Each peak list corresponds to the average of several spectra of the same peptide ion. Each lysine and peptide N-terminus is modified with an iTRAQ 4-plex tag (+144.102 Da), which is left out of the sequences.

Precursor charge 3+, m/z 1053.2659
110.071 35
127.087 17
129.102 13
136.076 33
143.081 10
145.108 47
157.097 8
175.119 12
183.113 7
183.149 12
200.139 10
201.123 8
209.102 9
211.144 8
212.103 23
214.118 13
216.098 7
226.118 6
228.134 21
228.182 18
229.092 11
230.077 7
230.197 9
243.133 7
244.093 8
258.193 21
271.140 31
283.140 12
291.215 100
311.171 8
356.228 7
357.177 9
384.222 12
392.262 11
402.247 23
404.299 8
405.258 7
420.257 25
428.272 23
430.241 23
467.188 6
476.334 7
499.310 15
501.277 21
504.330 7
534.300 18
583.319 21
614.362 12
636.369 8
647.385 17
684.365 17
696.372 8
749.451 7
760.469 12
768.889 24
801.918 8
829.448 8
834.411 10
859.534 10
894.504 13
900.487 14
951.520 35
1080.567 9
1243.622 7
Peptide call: IVFNGEADEKPNVITGNLVVILNEK (prob. 0.90)
PTMs: only the fixed ones | Elemental formula: C134[13C]9H237N34[15N]3O42 | Theoretical neutral mass: 3156.7760 Da | Share of listed intensity explained: 34% | Bonds covered: 10 of 24 | Residues the ladder does not order: V2-F3, N4-K10, P11-N12, V13-V19
Peak labels:
110.071 35 ?
127.087 17 ?
129.102 13 ?
136.076 33 ?
143.081 10 ?
145.108 47 intact tag
157.097 8 ?
175.119 12 ?
183.113 7 ?
183.149 12 ?
200.139 10 ?
201.123 8 ?
209.102 9 ?
211.144 8 ?
212.103 23 ?
214.118 13 ?
216.098 7 ?
226.118 6 ?
228.134 21 ?
228.182 18 ?
229.092 11 ?
230.077 7 ?
230.197 9 a1
243.133 7 ?
244.093 8 ?
258.193 21 b1
271.140 31 ?
283.140 12 ?
291.215 100 y1
311.171 8 int. PNV
356.228 7 ?
357.177 9 int. LNE
384.222 12 int. GNLV
392.262 11 ?
402.247 23 y2-H2O
404.299 8 ?
405.258 7 ?
420.257 25 y2
428.272 23 ?
430.241 23 ?
467.188 6 ?
476.334 7 a3
499.310 15 ?
501.277 21 ?
504.330 7 b3
534.300 18 y3
583.319 21 ?
614.362 12 ?
636.369 8 ?
647.385 17 y4
684.365 17 ?
696.372 8 b10^2
749.451 7 ?
760.469 12 y5
768.889 24 ?
801.918 8 b12^2
829.448 8 ?
834.411 10 ?
859.534 10 y6
894.504 13 ?
900.487 14 ?
951.520 35 ?
1080.567 9 ?
1243.622 7 ?

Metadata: The sample analysed here came from Plasmodium falciparum. The spectra were recorded with HCD fragmentation.